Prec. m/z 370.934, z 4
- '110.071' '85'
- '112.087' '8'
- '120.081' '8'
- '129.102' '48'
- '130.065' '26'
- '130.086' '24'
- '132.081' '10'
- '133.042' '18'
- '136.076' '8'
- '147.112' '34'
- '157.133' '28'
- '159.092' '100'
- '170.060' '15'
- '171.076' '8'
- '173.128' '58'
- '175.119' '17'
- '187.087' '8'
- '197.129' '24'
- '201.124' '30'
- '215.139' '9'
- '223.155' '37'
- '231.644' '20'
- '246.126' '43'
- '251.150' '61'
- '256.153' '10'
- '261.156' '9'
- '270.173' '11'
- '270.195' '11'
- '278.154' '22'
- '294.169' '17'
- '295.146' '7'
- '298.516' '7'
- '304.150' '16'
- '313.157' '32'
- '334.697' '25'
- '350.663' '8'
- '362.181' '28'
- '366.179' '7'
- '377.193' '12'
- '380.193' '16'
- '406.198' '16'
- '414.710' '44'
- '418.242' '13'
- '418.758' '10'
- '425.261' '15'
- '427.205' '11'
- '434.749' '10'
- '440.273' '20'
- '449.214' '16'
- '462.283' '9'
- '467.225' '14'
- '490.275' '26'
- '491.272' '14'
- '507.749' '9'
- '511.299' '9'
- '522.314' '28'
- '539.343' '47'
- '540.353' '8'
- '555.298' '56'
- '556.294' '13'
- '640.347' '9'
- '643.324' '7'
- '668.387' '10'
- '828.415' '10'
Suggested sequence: HLESWC[+57.0215]IHRDK
Confidence: 99%
Elemental formula: C64H97N21O18S
Monoisotopic mass: 1479.7041 Da
Bonds covered: 8 of 10
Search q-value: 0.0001
Source protein: NADH dehydrogenase [ubiquinone] 1 beta subcomplex subunit 9 (Ndufb9, Q9CQJ8)
Species: Mus musculus
Precursor neutral mass: 1479.707 Da
Residues whose order the peaks leave open: H1-L2, R9-D10
Fragment annotation: 147.112 y(1), 418.242 y(3), 555.298 y(4), 278.154 y(4)(2+), 668.387 y(5), 334.697 y(5)(2+), 828.415 y(6), 414.710 y(6)(2+), 507.749 y(7)(2+), 251.150 b(2), 380.193 b(3), 467.225 b(4), 129.102 y(1)-18, 130.086 y(1)-17, 406.198 y(6)-17(2+), 362.181 b(3)-18, 449.214 b(4)-18, 223.155 a(2), 294.169 internal HR, 110.071 H immonium, 112.087 R-17 immonium, 133.042 C(cam) immonium, 159.092 W immonium

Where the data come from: Species listed for the study: Homo sapiens and Mus musculus. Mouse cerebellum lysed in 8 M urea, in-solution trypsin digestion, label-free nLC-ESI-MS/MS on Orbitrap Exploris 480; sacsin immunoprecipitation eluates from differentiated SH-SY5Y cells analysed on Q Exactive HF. Recorded for this sample: strain: C57BL/6; material: cerebellum; genotype: wild type; extract: whole tissue lysate (8 M urea); method: Orbitrap Exploris 480. The peptides come from proteins digested with trypsin. Peptide fragmentation: HCD.